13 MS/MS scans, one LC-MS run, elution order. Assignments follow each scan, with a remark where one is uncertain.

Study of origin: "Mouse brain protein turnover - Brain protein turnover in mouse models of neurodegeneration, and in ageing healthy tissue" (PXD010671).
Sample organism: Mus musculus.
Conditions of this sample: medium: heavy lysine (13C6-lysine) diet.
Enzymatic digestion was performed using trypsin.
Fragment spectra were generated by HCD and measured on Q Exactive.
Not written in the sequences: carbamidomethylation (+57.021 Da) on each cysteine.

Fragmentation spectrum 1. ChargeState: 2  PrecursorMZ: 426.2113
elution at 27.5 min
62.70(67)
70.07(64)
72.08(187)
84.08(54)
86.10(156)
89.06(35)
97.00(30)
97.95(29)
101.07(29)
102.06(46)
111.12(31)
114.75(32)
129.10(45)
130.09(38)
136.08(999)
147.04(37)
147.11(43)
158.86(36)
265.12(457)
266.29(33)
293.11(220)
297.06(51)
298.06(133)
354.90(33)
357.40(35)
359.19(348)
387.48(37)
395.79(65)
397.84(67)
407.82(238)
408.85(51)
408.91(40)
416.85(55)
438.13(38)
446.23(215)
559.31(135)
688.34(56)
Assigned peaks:
* 147.11 = y1 +K
* 359.19 = y3 +PD
* 446.23 = y4 +S
* 559.31 = y5 +I
* 688.34 = y6 +E
* 293.11 = b2 +YE
* 129.10 = y1-H2O
* 130.09 = y1-NH3
* 265.12 = a2
* 70.07 = imm(P)
* 84.08 = imm(K-NH3)
* 86.10 = imm(L/I)
* 102.06 = imm(E)
* 136.08 = imm(Y)
Match: YEISPDK
ID confidence: 99%
Molecular formula: C38H58N8O14
Share of listed intensity explained: 67%
Bonds covered: 5 of 6
Precursor neutral mass: 850.408 Da

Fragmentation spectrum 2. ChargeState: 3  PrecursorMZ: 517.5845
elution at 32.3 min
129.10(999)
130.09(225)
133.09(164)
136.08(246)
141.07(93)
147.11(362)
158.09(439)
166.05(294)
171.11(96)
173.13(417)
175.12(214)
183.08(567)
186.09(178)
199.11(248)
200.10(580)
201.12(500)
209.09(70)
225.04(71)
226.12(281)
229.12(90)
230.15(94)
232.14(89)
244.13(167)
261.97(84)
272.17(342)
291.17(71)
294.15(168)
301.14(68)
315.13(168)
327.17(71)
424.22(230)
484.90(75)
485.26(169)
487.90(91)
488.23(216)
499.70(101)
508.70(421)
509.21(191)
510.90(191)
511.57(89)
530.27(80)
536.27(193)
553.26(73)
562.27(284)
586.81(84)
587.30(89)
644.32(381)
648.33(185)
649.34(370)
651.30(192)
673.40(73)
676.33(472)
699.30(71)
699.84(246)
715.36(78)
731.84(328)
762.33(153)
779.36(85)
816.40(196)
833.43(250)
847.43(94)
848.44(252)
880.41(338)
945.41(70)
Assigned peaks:
* 147.11 = y1 +K
* 294.15 = y2 +M(ox)
* 536.27 = y4 +EL
* 651.30 = y5 +D
* 779.36 = y6 +Q
* 880.41 = y7 +T
* 562.27 = y9++ +DK
* 676.33 = y11++ +DL
* 200.10 = b2 +AQ
* 315.13 = b3 +D
* 129.10 = y1-H2O
* 130.09 = y1-NH3
* 230.15 = y2-CH4SO
* 587.30 = y5-CH4SO
* 715.36 = y6-CH4SO
* 762.33 = y6-NH3
* 816.40 = y7-CH4SO
* 530.27 = y9-CH4SO++
* 553.26 = y9-H2O++
* 644.32 = y11-CH4SO++
* 731.84 = y12-NH3++
* 183.08 = b2-NH3
* 327.17 = b6-H2O++
Match: AQDLDKTQDELM(ox)K
ID confidence: 99%
Molecular formula: C63H107N17O26S
Share of listed intensity explained: 45%
Bonds covered: 9 of 12
Precursor neutral mass: 1549.732 Da

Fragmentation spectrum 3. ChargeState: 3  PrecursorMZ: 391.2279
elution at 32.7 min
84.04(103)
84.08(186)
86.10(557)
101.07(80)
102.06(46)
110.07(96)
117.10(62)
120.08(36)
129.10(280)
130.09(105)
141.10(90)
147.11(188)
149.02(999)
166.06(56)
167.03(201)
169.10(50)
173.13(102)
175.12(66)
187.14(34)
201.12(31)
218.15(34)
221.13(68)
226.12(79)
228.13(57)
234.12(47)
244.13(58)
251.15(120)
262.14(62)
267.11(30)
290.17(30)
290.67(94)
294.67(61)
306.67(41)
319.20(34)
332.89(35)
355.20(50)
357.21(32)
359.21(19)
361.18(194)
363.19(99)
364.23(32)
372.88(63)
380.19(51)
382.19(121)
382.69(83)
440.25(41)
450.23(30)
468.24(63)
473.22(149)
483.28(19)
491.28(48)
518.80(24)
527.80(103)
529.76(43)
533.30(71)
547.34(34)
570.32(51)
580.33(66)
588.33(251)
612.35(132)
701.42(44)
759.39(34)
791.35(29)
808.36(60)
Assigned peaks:
* 147.11 = y1 +K
* 218.15 = y2 +A
* 319.20 = y3 +T
* 491.28 = y5 +TA
* 588.33 = y6 +P
* 294.67 = y6++
* 701.42 = y7 +L
* 228.13 = b2 +VQ
* 129.10 = y1-H2O
* 130.09 = y1-NH3
* 201.12 = y2-NH3
* 570.32 = y6-H2O
* 527.80 = y10-H2O++
* 226.12 = internal ATA-H2O
* 244.13 = internal ATA
* 357.21 = internal DKL
* 84.04 = imm(Q-NH3)
* 84.08 = imm(K-NH3)
* 86.10 = imm(L/I)
* 101.07 = imm(Q)
Match: VQDKLPTATAK
ID confidence: 99%
Molecular formula: C51H90N14O17
Share of listed intensity explained: 38%
Bonds covered: 7 of 10
Precursor neutral mass: 1170.662 Da

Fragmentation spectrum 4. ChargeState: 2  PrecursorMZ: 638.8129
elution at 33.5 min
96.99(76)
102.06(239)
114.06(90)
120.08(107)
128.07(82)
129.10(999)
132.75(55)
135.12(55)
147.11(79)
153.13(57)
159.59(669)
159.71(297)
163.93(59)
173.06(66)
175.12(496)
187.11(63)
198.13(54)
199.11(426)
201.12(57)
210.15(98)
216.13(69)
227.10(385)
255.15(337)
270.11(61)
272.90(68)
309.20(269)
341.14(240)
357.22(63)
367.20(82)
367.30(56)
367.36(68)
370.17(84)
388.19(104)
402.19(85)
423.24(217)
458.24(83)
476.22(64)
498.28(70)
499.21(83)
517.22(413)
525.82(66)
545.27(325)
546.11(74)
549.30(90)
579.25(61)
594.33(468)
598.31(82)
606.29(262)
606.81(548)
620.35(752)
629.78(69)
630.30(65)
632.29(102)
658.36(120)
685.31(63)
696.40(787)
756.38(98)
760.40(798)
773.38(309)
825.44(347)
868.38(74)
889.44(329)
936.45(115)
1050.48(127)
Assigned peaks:
* 175.12 = y1 +R
* 760.40 = y6
* 889.44 = y7 +E
* 173.06 = b2 +DG
* 388.19 = b4 +SK
* 517.22 = b5 +E
* 696.40 = y6-CH4SO
* 825.44 = y7-CH4SO
* 370.17 = b4-H2O
* 499.21 = b5-H2O
* 606.81 = prec-CH4SO++
* 630.30 = prec-NH3++
* 102.06 = imm(E)
Match: DGSKEPIVEM(ox)R
ID confidence: 90%
Molecular formula: C52H89N15O20S
Share of listed intensity explained: 33%
Bonds covered: 4 of 10
Precursor neutral mass: 1275.611 Da

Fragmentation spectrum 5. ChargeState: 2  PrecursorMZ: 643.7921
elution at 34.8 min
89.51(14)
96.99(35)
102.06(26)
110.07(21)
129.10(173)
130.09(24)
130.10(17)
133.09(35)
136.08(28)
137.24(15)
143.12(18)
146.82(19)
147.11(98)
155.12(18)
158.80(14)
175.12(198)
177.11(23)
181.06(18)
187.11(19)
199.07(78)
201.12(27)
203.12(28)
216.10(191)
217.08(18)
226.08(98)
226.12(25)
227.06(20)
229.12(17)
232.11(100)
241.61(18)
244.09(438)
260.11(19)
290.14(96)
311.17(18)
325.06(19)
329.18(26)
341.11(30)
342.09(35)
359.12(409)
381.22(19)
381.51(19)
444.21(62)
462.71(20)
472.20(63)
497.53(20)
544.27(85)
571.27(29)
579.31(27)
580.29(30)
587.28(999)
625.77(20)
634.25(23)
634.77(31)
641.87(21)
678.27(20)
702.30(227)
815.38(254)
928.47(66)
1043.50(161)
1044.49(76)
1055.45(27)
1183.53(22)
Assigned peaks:
* 175.12 = y1 +R
* 290.14 = y2 +D
* 587.28 = y5 +PAE
* 702.30 = y6 +D
* 815.38 = y7 +I
* 928.47 = y8 +I
* 1043.50 = y9 +D
* 244.09 = b2 +NE
* 359.12 = b3 +D
* 472.20 = b4 +I
* 226.08 = b2-H2O
* 227.06 = b2-NH3
* 341.11 = b3-H2O
* 342.09 = b3-NH3
* 216.10 = a2
* 444.21 = a4
* 201.12 = internal DI-CO
* 229.12 = internal DI
* 102.06 = imm(E)
Match: NEDIIDPAEDR
ID confidence: 99%
Molecular formula: C52H83N15O23
Share of listed intensity explained: 71%
Bonds covered: 7 of 10
Precursor neutral mass: 1285.570 Da

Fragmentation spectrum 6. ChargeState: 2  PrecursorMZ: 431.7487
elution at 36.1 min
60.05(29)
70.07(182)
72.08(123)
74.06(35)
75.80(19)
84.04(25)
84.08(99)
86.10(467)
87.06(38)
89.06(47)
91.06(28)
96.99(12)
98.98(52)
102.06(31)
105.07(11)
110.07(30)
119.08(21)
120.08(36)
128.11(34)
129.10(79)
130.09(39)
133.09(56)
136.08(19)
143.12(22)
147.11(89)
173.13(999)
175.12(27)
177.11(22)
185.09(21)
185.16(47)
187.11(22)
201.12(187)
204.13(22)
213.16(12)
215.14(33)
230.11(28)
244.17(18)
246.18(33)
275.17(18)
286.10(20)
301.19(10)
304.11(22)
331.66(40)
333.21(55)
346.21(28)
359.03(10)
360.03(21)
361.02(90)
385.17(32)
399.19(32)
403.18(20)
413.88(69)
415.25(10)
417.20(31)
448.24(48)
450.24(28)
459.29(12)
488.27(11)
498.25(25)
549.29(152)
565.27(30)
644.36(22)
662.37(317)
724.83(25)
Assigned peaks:
* 147.11 = y1 +K
* 246.18 = y2 +V
* 333.21 = y3 +S
* 448.24 = y4 +D
* 549.29 = y5 +T
* 662.37 = y6 +I
* 201.12 = b2 +SI
* 415.25 = b4 +IT
* 129.10 = y1-H2O
* 130.09 = y1-NH3
* 644.36 = y6-H2O
* 60.05 = a1
* 173.13 = a2
* 187.11 = internal SV
* 215.14 = internal IT
* 286.10 = internal TDS-H2O
* 304.11 = internal TDS
* 403.18 = internal TDSV
* 417.20 = internal ITDS
* 72.08 = imm(V)
* 74.06 = imm(T)
* 84.08 = imm(K-NH3)
* 86.10 = imm(L/I)
Match: SIITDSVK
ID confidence: 99%
Molecular formula: C37H67N9O14
Share of listed intensity explained: 69%
Bonds covered: 6 of 7
Precursor neutral mass: 861.483 Da

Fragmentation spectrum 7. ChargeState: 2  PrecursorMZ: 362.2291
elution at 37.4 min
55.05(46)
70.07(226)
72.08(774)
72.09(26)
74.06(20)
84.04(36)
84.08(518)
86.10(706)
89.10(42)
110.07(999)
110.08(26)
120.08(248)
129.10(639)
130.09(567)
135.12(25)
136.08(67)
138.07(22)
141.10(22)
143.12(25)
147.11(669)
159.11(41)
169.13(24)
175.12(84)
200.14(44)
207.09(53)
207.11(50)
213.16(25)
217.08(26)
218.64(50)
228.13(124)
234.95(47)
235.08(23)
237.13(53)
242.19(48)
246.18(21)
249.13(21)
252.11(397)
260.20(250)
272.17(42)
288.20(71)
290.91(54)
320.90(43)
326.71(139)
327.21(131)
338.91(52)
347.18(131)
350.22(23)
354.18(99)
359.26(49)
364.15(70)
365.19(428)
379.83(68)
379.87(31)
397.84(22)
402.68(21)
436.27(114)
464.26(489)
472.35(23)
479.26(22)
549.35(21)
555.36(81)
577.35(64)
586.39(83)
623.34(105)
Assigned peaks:
* 147.11 = y1 +K
* 260.20 = y2 +L
* 359.26 = y3 +V
* 472.35 = y4 +L
* 252.11 = b3 +GGH
* 365.19 = b4 +L
* 464.26 = b5 +V
* 577.35 = b6 +L
* 129.10 = y1-H2O
* 130.09 = y1-NH3
* 242.19 = y2-H2O
* 347.18 = b4-H2O
* 436.27 = a5
* 549.35 = a6
* 213.16 = internal LV
* 350.22 = internal HLV
* 72.08 = imm(V)
* 84.08 = imm(K-NH3)
* 86.10 = imm(L/I)
* 110.07 = imm(H)
Match: GGHLVLK
ID confidence: 75%
Precursor neutral mass: 722.444 Da

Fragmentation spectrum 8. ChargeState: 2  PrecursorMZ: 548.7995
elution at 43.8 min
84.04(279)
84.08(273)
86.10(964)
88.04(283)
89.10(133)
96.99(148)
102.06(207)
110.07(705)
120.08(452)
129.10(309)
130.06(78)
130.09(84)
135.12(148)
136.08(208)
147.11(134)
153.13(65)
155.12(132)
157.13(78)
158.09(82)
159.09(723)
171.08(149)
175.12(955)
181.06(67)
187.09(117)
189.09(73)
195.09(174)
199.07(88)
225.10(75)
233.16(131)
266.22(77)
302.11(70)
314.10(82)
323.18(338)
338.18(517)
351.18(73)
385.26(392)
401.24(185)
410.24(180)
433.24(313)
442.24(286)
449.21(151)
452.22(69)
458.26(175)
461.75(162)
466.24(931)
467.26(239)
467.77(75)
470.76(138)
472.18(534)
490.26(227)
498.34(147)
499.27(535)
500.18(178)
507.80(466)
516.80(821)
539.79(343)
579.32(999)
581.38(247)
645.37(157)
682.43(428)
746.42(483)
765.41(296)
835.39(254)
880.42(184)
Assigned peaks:
* 175.12 = y1 +R
* 385.26 = y3 +PI
* 498.34 = y4 +L
* 645.37 = y5 +M(ox)
* 746.42 = y6 +T
* 442.24 = y7++ +H
* 470.76 = y8++ +G
* 499.27 = y9++ +G
* 351.18 = b4
* 452.22 = b5 +T
* 461.75 = b9++
* 158.09 = y1-NH3
* 581.38 = y5-CH4SO
* 682.43 = y6-CH4SO
* 410.24 = y7-CH4SO++
* 433.24 = y7-H2O++
* 490.26 = y9-H2O++
* 129.10 = a2
* 323.18 = a4
* 516.80 = prec-CH4SO++
* 539.79 = prec-H2O++
* 86.10 = imm(L/I)
* 110.07 = imm(H)
Match: VGGHTM(ox)LPIR
ID confidence: 99%
Molecular formula: C47H81N15O13S
Share of listed intensity explained: 46%
Bonds covered: 8 of 9
Precursor neutral mass: 1095.584 Da

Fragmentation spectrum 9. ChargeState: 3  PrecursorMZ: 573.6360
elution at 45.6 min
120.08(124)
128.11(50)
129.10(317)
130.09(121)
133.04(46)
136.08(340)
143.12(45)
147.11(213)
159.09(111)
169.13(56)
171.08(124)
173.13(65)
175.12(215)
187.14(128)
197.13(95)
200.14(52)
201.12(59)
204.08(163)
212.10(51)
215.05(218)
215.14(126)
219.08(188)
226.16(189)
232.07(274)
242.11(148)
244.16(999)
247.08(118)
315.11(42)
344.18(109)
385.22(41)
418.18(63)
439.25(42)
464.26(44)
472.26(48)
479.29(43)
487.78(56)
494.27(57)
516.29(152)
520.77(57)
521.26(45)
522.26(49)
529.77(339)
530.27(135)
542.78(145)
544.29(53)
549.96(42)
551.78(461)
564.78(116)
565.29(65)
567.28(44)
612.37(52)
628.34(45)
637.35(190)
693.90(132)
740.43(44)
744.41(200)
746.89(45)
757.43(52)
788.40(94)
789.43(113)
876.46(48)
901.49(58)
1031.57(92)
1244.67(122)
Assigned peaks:
* 147.11 = y1 +K
* 244.16 = y2 +P
* 612.37 = y6
* 740.43 = y7 +Q
* 439.25 = y8++ +H
* 487.78 = y9++ +P
* 1031.57 = y10 +G
* 516.29 = y10++
* 637.35 = y12++ +EL
* 693.90 = y13++ +L
* 744.41 = y14++ +T
* 232.07 = b2 +AC
* 129.10 = y1-H2O
* 130.09 = y1-NH3
* 226.16 = y2-H2O
* 628.34 = y12-H2O++
* 315.11 = b3-H2O
* 204.08 = a2
* 344.18 = internal TLE
* 133.04 = imm(C(cam))
Match: ACTLELGPHQSPALPK
ID confidence: 99%
Molecular formula: C75H123N21O23S
Share of listed intensity explained: 43%
Bonds covered: 10 of 15
Precursor neutral mass: 1717.886 Da

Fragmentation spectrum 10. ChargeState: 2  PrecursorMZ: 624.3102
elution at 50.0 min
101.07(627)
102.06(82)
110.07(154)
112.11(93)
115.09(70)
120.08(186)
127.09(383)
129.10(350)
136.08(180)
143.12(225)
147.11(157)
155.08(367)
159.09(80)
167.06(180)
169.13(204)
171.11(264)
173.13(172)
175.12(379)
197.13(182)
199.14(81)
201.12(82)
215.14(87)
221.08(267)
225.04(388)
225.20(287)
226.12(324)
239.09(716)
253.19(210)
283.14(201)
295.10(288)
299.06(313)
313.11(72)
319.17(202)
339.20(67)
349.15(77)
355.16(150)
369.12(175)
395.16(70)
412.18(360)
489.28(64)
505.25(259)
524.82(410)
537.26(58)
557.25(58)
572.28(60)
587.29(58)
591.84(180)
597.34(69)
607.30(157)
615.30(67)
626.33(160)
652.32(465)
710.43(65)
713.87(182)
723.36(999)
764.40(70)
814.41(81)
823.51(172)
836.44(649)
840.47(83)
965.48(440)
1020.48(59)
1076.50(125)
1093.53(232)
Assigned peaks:
* 175.12 = y1 +R
* 319.17 = y3 +GS
* 505.25 = y4 +W
* 652.32 = y5 +F
* 723.36 = y6 +A
* 836.44 = y7 +I
* 965.48 = y8 +E
* 1093.53 = y9 +Q
* 155.08 = b2 +GP
* 283.14 = b3 +Q
* 412.18 = b4 +E
* 587.29 = y10-NH3++
* 395.16 = b4-NH3
* 127.09 = a2
* 615.30 = prec-H2O++
* 355.16 = internal PQE
* 101.07 = imm(Q)
* 102.06 = imm(E)
* 120.08 = imm(F)
* 159.09 = imm(W)
Match: GPQEIAFWGSR
ID confidence: 99%
Molecular formula: C57H82N16O16
Share of listed intensity explained: 45%
Bonds covered: 8 of 10
Precursor neutral mass: 1246.606 Da

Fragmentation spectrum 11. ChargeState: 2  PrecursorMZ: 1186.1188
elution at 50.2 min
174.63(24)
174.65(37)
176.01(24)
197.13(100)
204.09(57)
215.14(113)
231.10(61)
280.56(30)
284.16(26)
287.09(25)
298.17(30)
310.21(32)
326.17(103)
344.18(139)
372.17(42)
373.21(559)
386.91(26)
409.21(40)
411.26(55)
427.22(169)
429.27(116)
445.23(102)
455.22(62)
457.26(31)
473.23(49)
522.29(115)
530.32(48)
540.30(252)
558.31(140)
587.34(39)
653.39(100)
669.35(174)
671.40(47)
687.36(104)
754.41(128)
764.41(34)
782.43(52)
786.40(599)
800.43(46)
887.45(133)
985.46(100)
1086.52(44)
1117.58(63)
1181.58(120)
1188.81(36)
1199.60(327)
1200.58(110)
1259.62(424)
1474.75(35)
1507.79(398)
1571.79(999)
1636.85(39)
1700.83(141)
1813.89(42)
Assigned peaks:
* 373.21 = y3 +PEK
* 587.34 = y5 +TI
* 1117.58 = y10
* 1474.75 = y13 +PLM(ox)
* 1571.79 = y14 +P
* 786.40 = y14++
* 1700.83 = y15 +E
* 215.14 = b2 +IT
* 429.27 = b4 +LT
* 558.31 = b5 +E
* 671.40 = b6 +I
* 800.43 = b7 +E
* 1507.79 = y14-CH4SO
* 754.41 = y14-CH4SO++
* 1636.85 = y15-CH4SO
* 197.13 = b2-H2O
* 310.21 = b3-H2O
* 411.26 = b4-H2O
* 540.30 = b5-H2O
* 653.39 = b6-H2O
* 782.43 = b7-H2O
* 530.32 = a5
* 231.10 = internal TE
* 326.17 = internal LTE-H2O
* 344.18 = internal LTE
* 372.17 = internal EIE
* 445.23 = internal TLTE
* 457.26 = internal LTEI
* 473.23 = internal TEIE
Match: ITLTEIEPPLM(ox)TATQETIPEK
ID confidence: 90%
Molecular formula: C104H175N23O37S
Share of listed intensity explained: 67%
Bonds covered: 9 of 20
Precursor neutral mass: 2370.223 Da

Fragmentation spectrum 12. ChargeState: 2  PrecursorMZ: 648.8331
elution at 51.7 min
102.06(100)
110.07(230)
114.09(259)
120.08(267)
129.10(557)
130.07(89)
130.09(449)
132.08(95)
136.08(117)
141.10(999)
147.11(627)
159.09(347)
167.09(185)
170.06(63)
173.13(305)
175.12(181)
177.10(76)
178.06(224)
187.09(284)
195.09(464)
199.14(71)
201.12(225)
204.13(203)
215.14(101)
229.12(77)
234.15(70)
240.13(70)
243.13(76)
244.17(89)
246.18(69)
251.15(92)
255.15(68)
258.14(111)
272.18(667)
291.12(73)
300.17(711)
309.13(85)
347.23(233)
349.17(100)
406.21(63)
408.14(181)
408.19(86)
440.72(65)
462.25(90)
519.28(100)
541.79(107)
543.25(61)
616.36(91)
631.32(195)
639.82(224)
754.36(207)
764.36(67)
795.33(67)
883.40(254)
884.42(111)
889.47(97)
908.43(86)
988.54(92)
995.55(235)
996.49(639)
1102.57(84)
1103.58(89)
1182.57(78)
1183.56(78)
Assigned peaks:
* 147.11 = y1 +K
* 234.15 = y2 +S
* 347.23 = y3 +I
* 462.25 = y4 +D
* 754.36 = y6 +YE
* 883.40 = y7 +E
* 996.49 = y8 +L
* 1182.57 = y9 +W
* 300.17 = b2 +LW
* 129.10 = y1-H2O
* 130.09 = y1-NH3
* 272.18 = a2
* 639.82 = prec-NH3++
* 408.14 = internal YED
* 102.06 = imm(E)
* 136.08 = imm(Y)
* 159.09 = imm(W)
Match: LWLEYEDISK selected as M+1
ID confidence: 85%
Alternatives: GHNVALWAVSDK (10%)
Molecular formula: C61H90N12O19
Share of listed intensity explained: 44%
Bonds covered: 8 of 9
Precursor neutral mass: 1295.652 Da (M+1 peak)

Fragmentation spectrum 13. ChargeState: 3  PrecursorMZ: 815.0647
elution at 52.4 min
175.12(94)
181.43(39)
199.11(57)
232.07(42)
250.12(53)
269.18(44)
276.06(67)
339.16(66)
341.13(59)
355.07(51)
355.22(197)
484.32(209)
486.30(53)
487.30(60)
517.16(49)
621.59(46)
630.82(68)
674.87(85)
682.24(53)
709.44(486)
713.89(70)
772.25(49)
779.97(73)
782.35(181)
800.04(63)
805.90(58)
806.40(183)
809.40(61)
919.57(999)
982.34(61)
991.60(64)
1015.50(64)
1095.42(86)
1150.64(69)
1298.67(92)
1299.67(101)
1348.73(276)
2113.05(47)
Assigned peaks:
* 175.12 = y1 +R
* 484.32 = y4 +PVL
* 709.44 = y6 +PQ
* 355.22 = y6++
* 919.57 = y8 +PL
* 1150.64 = y10 +CA
* 1348.73 = y12 +PT
* 674.87 = y12++
* 276.06 = b2 +CD
* 682.24 = b6
* 982.34 = b10
* 1095.42 = b11 +L
* 487.30 = y9-NH3++
* 809.40 = prec-NH3+++
* 199.11 = internal PT
* 232.07 = internal CA
Match: CDSTAFGADGLPTCAPLPQPVLR
ID confidence: 90%
Molecular formula: C105H167N29O34S2
Share of listed intensity explained: 65%
Bonds covered: 9 of 22
Precursor neutral mass: 2442.172 Da